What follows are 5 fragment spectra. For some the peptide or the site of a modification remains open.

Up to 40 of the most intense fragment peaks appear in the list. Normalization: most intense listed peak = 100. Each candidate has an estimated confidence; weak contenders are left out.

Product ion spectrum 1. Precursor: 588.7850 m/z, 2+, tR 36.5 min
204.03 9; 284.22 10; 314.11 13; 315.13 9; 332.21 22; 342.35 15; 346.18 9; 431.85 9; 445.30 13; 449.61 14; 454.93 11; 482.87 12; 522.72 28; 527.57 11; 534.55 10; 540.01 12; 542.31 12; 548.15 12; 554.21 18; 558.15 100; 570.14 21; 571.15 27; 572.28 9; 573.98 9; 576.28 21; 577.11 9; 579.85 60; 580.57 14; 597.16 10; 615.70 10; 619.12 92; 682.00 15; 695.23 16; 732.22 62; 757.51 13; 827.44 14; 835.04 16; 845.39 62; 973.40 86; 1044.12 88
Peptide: LVESEC[+71.0371]LQAN
Est. probability: 90%
Explained peaks: y(2) (204.03), y(3) (332.21), y(4) (445.30), y(5) (619.12), y(7) (835.04), b(3) (342.35), b(5) (558.15), b(6) (732.22), b(7) (845.39), b(8) (973.40), b(7)-H2O (827.44), a(3) or y(3)-H2O (314.11), precursor-H2O 2+ (579.85)

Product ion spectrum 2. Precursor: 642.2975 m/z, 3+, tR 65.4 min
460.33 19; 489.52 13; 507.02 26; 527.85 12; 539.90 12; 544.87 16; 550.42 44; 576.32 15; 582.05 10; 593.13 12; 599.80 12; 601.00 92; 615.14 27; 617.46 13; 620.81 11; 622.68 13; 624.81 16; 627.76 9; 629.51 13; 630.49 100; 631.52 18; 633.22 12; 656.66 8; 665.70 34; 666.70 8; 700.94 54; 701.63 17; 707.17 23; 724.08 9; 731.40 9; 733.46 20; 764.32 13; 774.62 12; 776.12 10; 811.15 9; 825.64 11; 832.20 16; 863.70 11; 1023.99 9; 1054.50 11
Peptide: no confident match

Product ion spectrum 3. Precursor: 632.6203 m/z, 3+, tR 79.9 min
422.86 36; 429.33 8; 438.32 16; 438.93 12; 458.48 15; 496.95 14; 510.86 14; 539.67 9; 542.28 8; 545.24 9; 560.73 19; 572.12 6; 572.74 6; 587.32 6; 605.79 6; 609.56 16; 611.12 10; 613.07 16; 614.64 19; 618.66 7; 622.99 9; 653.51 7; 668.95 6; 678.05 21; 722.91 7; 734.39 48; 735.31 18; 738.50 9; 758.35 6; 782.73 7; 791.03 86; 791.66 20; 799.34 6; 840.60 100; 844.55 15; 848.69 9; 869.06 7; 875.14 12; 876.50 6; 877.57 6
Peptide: DTVLLEFYAPWC[+71.0371]GHC[+71.0371]
Est. probability: 90%
Explained peaks: y(6) (844.55), y(6) 2+ (422.86), y(7) 2+ (458.48), y(8) 2+ (539.67), y(10) 2+ (678.05), y(11) 2+ (734.39), y(12) 2+ (791.03), y(13) 2+ (840.60), b(4) (429.33), b(5) (542.28), b(6)-H2O (653.51)

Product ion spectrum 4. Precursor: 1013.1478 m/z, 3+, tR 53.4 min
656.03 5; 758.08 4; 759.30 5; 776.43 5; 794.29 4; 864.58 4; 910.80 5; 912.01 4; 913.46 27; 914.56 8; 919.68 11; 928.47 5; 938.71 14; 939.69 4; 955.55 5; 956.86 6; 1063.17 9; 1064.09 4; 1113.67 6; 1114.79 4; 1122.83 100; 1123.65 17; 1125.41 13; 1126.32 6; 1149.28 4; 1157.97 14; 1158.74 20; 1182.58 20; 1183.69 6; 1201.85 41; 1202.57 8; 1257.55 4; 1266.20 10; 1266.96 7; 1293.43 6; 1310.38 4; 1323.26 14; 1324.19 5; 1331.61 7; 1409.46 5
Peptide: no peptide assigned

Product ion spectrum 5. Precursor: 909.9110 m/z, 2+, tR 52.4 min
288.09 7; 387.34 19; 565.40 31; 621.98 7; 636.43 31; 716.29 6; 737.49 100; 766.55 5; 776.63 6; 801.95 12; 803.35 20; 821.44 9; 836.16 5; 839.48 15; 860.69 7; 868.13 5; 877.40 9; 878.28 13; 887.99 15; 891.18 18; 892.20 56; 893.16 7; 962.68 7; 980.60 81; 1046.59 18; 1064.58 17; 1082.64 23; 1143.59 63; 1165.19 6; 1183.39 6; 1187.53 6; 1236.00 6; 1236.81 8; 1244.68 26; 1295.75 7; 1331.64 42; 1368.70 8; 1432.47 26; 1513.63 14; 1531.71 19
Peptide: C[+71.0371]IVTSTYGWTANM[+15.9949]ER
Est. probability: 90%
Explained peaks: y(4) (565.40), y(5) (636.43), y(6) (737.49), y(8) (980.60), y(9) (1143.59), y(10) (1244.68), y(11) (1331.64), y(13) (1531.71), y(13) 2+ (766.55), b(3) (387.34), b(7) (839.48), b(9) (1082.64), b(12) (1368.70), y(8)-H2O (962.68), b(7)-H2O (821.44), b(9)-H2O (1064.58), b(11)-H2O (1236.81)

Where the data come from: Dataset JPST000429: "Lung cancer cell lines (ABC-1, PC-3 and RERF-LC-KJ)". Sample species: Homo sapiens. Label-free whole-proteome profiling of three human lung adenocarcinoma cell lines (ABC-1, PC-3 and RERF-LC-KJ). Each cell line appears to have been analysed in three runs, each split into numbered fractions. Peptides were generated by digestion with trypsin. The peptide ions were fragmented by CID; the mass spectrometer was LTQ Orbitrap. MS2 resolution: low (0.5 m/z tolerance).